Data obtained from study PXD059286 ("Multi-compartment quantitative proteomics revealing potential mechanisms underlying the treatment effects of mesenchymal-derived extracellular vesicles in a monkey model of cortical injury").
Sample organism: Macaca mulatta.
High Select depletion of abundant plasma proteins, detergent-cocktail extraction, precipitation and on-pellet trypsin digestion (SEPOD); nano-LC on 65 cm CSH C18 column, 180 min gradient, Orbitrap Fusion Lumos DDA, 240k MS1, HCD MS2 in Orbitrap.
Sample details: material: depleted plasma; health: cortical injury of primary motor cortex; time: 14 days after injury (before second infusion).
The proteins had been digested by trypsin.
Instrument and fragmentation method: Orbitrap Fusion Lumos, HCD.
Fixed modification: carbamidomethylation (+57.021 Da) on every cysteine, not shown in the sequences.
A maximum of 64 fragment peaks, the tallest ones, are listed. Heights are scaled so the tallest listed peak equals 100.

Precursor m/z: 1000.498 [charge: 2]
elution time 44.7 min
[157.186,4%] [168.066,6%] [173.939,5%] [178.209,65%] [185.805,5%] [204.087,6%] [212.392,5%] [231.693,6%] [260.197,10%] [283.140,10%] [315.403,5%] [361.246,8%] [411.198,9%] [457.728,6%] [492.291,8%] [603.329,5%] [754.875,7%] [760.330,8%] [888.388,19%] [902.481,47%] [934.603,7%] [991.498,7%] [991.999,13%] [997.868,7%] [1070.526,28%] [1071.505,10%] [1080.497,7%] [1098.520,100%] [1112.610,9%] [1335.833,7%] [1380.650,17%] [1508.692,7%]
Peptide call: SGQSEDRQPLPGQQMTLK
How sure: 0.90
PTMs: none
Chemical formula: C82H138N26O30S
Monoisotopic mass: 1998.9793 Da
Share of listed intensity explained: 67%
Marked peaks: 260.197 y2; 283.140 int PGQ; 361.246 y3; 411.198 int PGQQ; 492.291 y4; 603.329 y5-NH3; 760.330 b7; 888.388 b8; 902.481 y8; 991.498 precursor-H2O++; 991.999 precursor-NH3++; 1070.526 a10; 1080.497 b10-H2O; 1098.520 b10; 1112.610 y10; 1380.650 b13; 1508.692 b14